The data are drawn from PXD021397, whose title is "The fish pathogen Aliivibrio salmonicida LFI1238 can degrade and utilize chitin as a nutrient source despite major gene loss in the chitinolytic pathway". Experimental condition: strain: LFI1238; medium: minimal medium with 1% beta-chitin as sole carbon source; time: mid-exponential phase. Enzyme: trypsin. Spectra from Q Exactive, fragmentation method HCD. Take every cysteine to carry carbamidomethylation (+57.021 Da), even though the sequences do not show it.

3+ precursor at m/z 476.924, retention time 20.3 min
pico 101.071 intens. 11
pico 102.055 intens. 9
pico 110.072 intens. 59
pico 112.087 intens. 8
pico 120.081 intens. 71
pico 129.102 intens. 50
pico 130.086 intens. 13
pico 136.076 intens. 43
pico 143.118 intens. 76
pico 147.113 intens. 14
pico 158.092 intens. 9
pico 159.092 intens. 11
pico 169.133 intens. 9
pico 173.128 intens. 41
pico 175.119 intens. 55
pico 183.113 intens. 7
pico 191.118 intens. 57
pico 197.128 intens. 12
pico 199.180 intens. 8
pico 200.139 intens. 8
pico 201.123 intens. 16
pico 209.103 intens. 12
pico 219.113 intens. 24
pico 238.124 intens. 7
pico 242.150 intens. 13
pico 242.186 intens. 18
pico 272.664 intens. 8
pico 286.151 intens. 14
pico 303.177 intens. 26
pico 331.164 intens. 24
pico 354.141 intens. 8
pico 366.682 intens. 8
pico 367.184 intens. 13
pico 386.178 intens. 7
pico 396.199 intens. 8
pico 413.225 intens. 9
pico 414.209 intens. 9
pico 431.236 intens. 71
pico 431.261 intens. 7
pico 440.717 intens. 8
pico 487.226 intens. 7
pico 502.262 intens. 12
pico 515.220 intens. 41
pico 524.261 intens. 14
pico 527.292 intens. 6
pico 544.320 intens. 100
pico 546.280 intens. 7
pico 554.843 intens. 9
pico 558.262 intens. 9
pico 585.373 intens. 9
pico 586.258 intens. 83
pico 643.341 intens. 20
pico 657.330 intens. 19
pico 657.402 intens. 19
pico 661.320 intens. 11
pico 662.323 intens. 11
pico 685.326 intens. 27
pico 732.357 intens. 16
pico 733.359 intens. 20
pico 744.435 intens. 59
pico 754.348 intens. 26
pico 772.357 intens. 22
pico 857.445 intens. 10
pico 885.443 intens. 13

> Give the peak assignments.
* 175.119 = y1
* 303.177 = y2
* 431.236 = y3
* 544.320 = y4
* 272.664 = y4++
* 657.402 = y5
* 744.435 = y6
* 386.178 = b3
* 515.220 = b4
* 586.258 = b5
* 685.326 = b6
* 772.357 = b7
* 885.443 = b8
* 158.092 = y1-NH3
* 286.151 = y2-NH3
* 413.225 = y3-H2O
* 414.209 = y3-NH3
* 527.292 = y4-NH3
* 754.348 = b7-H2O
* 487.226 = a4
* 558.262 = a5
* 657.330 = a6
* 857.445 = a8
* 173.128 = internal SL-CO
* 183.113 = internal SL-H2O
* 201.123 = internal SL
* 242.150 = internal LQ
* 101.071 = imm(Q)
* 102.055 = imm(E)
* 112.087 = imm(R-NH3)

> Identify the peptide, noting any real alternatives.
NRDEAVSLLQQR - very strong

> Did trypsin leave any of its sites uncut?
missed=1; after R2.

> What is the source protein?
Protein-glutamate methylesterase/protein-glutamine glutaminase (cheB, B6EJB6), residues 114 to 125.